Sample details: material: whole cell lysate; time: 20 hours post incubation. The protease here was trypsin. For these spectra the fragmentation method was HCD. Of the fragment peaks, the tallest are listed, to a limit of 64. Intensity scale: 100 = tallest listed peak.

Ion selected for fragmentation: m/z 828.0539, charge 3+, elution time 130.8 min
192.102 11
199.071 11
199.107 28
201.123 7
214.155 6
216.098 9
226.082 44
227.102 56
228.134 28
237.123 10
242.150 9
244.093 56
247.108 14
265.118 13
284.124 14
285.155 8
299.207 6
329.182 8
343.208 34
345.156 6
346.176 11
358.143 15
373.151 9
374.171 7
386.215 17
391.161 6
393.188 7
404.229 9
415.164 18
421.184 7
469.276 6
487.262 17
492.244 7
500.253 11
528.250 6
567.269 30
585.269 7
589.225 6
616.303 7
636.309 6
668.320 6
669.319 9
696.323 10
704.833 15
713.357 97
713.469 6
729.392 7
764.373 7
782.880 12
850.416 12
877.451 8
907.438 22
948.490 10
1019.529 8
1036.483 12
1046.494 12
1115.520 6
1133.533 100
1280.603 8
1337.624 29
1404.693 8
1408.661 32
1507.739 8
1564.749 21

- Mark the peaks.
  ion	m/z
y3	386.215
y4	487.262
y5	616.303
y6	713.357
y7	850.416
y8	907.438
y9	1036.483
y10	1133.533
y10++	567.269
y11	1280.603
y12	1337.624
y12++	669.319
y13	1408.661
y13++	704.833
y14	1507.739
y15	1564.749
y15++	782.880
y20++	1046.494
b2	244.093
b3	391.161
y10-H2O	1115.520
b2-H2O	226.082
b3-H2O	373.151
a2	216.098
TP internal	199.107
PE internal	227.102
GIG internal	228.134
PEG internal	284.124
GVAG internal	285.155
PEM internal	358.143
FPE internal	374.171
PEMG internal	415.164
PEGH internal	421.184
PEMGI internal	528.250
PEMGIG internal	585.269

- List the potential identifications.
  ENFPEMGIGVAGFPEGHPETPNR
Estimated confidence: almost certain, 99%
Apparently also in the isolation window: M[+15.9949]QQYAQQAIGEQAAALQAQFDR, charge 3, m/z 828.06; its peaks: y5 636.309, y6 764.373, y7 877.451, y8 948.490, y9 1019.529, y13 1404.693